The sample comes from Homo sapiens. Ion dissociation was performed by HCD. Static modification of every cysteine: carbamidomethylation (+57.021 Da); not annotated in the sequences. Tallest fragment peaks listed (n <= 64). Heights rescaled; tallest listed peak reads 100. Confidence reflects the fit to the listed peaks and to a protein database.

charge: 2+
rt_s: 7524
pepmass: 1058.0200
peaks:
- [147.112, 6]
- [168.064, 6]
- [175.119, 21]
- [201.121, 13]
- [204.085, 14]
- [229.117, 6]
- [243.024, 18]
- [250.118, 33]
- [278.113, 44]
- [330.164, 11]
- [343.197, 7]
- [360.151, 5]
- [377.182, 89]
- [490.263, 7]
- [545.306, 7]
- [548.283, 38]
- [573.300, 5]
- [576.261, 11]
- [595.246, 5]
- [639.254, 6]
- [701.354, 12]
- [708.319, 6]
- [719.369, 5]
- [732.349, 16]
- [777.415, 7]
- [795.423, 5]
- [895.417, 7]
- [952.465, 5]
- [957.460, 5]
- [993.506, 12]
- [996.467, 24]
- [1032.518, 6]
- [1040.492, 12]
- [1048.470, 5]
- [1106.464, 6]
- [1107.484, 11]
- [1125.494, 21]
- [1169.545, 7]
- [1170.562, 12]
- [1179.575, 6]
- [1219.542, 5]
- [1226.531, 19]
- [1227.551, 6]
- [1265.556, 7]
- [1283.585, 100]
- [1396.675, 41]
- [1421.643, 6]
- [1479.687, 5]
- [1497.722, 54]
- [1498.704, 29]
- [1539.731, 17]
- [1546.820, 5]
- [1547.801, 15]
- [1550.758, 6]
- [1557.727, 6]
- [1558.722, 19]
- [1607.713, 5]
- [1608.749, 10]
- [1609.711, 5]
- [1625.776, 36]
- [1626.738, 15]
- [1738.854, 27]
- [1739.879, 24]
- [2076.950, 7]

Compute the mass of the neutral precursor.
2114.025 Da. Working: subtract the proton mass 1.00728 from the m/z, then multiply by 2.

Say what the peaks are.
- 576.261: y6
- 895.417: y8
- 996.467: y9
- 1283.585: y12
- 1396.675: y13
- 1497.722: y14
- 1625.776: y15
- 1738.854: y16
- 278.113: b2
- 377.182: b3
- 490.263: b4
- 719.369: b6
- 1265.556: y12-H2O
- 1479.687: y14-H2O
- 1608.749: y15-NH3
- 360.151: b3-NH3
- 701.354: b6-H2O
- 250.118: a2
- 343.197: internal-LQT

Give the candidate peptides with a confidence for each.
1. NYVLQTLGTETYRPSSASQ	99%

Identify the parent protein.
Importin subunit beta-1 (KPNB1, Q14974), residues 93 to 111.

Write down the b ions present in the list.
b2, b3, b4 and b6.